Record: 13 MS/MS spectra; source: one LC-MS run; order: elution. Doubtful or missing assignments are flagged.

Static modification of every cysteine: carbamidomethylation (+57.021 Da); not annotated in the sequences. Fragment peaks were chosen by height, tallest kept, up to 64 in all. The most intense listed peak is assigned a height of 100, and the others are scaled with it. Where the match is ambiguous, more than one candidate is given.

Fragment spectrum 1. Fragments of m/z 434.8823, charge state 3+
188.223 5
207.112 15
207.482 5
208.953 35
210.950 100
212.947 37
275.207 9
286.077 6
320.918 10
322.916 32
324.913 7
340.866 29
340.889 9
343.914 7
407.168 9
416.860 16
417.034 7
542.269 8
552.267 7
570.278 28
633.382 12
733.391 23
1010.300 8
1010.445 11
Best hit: unassigned

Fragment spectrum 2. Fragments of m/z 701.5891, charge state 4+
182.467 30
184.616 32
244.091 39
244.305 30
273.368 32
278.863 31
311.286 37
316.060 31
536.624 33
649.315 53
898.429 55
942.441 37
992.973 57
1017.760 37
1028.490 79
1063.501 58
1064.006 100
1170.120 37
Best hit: not identified

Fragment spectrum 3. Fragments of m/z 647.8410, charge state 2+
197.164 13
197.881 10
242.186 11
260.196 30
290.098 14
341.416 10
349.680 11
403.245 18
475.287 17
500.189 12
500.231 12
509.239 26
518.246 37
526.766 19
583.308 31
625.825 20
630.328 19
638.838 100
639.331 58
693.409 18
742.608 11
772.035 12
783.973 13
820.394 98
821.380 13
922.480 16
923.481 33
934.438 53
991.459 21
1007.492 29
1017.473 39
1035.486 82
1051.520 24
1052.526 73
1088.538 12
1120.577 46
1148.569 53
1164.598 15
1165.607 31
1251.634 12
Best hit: RFVTGGSDNTLK
Assignment confidence: 0.80
Peaks accounted for: 260.196 [y2 +LK]; 475.287 [y4 +NT]; 403.245 [b3 +RFV]; 820.394 [b8]; 934.438 [b9 +N]; 1035.486 [b10 +T]; 518.246 [b10++]; 1148.569 [b11 +L]; 242.186 [y2-H2O]; 1017.473 [b10-H2O]; 509.239 [b10-H2O++]; 1007.492 [a10]; 1120.577 [a11]; 638.838 [p-H2O++]; 639.331 [p-NH3++]

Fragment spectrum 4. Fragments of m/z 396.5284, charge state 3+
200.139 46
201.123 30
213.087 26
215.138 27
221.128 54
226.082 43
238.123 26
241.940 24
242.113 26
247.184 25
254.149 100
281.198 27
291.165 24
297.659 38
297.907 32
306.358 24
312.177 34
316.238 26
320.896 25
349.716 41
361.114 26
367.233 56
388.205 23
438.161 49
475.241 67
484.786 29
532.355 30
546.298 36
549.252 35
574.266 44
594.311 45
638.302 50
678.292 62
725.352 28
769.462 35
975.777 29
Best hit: no reliable match

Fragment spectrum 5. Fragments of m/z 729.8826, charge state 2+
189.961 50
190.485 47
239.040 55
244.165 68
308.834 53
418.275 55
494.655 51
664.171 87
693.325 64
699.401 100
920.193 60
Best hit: FAAENNIPVSATPK
Assignment confidence: 0.60
Peaks accounted for: 244.165 [y2 +PK]; 699.401 [y7]

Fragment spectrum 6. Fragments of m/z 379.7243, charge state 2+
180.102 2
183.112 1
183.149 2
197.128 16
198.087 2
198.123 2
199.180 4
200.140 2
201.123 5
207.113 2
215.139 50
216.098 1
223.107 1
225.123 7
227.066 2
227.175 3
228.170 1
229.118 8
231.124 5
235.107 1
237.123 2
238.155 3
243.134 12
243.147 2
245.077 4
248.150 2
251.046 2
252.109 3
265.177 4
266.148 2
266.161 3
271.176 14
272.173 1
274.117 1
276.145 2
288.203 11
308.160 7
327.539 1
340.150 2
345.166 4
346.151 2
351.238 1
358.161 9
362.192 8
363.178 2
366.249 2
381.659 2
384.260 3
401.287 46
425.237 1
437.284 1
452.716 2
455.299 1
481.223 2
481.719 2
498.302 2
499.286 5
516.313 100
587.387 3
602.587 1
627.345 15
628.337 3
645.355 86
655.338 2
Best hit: not identified

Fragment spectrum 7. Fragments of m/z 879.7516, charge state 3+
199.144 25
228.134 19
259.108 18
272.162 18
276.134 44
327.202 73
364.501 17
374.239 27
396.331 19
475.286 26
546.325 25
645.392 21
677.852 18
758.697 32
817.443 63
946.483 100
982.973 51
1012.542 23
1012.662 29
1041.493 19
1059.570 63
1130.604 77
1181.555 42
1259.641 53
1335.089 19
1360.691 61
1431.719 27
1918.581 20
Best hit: none found
A peptide near this m/z would explain some peaks: VVQATEAIEGDVATNLK, 2+, precursor 879.47. Ions: 199.144 [b2]; 327.202 [b3]; 374.239 [y3]; 475.286 [y4]; 546.325 [y5]; 645.392 [y6]; 817.443 [y8]; 946.483 [y9]; 1059.570 [y10]; 1130.604 [y11]; 1259.641 [y12]; 1360.691 [y13]

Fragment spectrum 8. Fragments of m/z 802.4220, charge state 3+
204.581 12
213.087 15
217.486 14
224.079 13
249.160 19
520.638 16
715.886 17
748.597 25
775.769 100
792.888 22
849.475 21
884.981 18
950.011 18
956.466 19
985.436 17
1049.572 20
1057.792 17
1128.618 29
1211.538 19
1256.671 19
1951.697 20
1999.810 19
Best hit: no peptide assigned

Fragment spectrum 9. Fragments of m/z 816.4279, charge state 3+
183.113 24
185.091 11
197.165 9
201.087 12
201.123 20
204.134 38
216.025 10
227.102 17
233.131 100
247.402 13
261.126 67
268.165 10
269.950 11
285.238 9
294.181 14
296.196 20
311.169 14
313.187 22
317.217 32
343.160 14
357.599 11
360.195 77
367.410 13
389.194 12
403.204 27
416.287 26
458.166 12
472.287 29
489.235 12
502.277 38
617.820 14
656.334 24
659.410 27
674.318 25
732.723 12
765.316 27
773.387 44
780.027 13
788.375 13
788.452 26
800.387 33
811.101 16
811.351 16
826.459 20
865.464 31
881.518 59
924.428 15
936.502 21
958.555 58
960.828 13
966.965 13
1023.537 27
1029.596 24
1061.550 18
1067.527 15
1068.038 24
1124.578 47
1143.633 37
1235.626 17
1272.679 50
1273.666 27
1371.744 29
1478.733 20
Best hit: VTLPSKQGASPEQTSALEESLFK
Assignment confidence: 0.90
Mass error: +1.1 ppm
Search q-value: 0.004
Peaks accounted for: 294.181 [y2 +FK]; 204.134 [y3++ +L]; 865.464 [y7]; 936.502 [y8 +A]; 1023.537 [y9 +S]; 1124.578 [y10 +T]; 1478.733 [y13 +PEQ]; 1067.527 [y20++]; 201.123 [b2 +VT]; 617.820 [y11-H2O++]; 183.113 [b2-H2O]; 296.196 [b3-H2O]; 313.187 [PSK internal]

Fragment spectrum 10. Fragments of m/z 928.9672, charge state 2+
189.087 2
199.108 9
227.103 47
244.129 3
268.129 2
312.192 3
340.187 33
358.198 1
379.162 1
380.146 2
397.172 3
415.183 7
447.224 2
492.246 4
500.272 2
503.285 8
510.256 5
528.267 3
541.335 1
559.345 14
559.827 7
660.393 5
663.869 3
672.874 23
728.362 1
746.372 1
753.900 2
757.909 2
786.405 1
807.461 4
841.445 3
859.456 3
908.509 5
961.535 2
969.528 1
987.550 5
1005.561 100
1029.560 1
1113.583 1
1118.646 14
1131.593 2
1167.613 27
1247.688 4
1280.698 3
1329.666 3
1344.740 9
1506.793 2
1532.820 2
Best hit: no peptide assigned

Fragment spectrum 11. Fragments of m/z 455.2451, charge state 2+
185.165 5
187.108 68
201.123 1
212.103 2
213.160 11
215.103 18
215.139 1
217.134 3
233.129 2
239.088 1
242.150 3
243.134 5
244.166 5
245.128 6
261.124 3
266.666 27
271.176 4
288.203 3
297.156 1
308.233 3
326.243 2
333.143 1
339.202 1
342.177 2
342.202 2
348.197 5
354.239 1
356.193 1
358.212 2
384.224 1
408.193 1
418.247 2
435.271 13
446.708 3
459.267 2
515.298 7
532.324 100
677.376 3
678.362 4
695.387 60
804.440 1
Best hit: DVYPFIR
Assignment confidence: 0.80
Peaks accounted for: 288.203 [y2 +IR]; 435.271 [y3 +F]; 532.324 [y4 +P]; 266.666 [y4++]; 695.387 [y5 +Y]; 348.197 [y5++]; 215.103 [b2 +DV]; 271.176 [y2-NH3]; 418.247 [y3-NH3]; 515.298 [y4-NH3]; 678.362 [y5-NH3]; 187.108 [a2]; 217.134 [PF-CO internal]; 233.129 [YP-CO internal]; 245.128 [PF internal]; 261.124 [YP internal]; 358.212 [PFI internal]; 408.193 [YPF internal]

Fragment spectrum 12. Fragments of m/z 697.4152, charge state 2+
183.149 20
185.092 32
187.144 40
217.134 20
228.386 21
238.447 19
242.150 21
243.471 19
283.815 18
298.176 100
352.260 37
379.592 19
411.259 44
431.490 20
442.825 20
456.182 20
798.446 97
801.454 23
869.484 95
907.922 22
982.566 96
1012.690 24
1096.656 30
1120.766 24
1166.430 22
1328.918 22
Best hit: not identified

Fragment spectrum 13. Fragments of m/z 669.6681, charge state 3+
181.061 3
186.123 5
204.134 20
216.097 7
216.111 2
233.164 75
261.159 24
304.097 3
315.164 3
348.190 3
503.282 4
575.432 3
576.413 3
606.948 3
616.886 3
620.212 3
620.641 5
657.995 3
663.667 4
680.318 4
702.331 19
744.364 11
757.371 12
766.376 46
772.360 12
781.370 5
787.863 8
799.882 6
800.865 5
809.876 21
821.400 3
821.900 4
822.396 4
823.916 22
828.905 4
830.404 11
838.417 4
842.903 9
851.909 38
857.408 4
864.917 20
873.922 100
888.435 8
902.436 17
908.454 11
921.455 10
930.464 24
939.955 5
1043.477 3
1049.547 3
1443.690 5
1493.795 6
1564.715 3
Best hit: unassigned

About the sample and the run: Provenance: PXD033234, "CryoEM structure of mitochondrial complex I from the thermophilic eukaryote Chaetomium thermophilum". Taxonomy: Thermochaetoides thermophila. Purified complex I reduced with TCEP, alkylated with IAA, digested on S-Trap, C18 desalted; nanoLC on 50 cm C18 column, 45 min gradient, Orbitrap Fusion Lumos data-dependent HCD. Conditions of this sample: material: purified mitochondrial complex I. Peptides were generated by digestion with trypsin. MS2 spectra: HCD, acquired on Orbitrap Fusion Lumos.